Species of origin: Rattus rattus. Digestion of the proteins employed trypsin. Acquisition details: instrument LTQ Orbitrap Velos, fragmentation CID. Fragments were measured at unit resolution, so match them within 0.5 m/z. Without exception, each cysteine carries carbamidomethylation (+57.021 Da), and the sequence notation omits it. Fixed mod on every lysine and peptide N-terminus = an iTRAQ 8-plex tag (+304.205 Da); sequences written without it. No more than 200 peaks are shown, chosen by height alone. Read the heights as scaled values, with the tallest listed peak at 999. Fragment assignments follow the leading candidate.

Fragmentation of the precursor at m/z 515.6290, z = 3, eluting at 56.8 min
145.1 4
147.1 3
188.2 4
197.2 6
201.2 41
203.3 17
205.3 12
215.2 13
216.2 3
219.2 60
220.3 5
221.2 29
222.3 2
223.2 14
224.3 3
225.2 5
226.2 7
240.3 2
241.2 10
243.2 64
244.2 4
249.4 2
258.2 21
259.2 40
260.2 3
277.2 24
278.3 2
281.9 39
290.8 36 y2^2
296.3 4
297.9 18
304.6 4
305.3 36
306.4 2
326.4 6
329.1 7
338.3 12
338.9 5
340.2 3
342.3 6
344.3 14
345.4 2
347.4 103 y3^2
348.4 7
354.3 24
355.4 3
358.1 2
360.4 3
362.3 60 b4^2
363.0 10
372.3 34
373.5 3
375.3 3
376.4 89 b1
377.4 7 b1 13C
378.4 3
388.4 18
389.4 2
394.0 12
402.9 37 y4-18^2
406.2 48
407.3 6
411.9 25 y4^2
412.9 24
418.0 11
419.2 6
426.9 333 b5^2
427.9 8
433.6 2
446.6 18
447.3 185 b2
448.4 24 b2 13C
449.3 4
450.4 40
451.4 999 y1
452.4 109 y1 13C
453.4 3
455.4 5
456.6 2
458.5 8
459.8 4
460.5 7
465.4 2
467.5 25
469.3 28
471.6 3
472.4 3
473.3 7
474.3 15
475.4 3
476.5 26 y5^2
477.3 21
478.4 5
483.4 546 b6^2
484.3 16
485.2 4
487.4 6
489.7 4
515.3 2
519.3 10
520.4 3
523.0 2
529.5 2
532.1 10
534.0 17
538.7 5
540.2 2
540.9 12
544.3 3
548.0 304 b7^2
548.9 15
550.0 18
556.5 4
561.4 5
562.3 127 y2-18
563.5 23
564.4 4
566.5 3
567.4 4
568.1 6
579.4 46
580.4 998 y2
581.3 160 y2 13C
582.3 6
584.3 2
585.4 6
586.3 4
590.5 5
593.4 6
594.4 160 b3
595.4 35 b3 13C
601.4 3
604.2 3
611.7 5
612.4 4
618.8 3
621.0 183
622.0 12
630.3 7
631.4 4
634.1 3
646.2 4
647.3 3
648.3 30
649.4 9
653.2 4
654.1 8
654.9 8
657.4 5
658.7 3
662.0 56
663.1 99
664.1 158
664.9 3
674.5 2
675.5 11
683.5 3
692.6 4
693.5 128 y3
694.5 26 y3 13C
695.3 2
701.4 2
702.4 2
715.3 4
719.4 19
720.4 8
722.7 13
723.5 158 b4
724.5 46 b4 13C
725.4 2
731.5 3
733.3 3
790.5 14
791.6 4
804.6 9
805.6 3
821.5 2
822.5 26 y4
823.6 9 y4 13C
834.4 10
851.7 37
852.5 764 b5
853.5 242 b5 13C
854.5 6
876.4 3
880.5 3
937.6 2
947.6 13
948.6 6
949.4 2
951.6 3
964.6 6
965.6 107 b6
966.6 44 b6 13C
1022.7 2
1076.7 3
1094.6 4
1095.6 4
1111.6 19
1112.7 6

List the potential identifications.
AAFEELEK
Reliability: 99%

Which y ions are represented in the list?
y1, y2, y3, y4 and y5.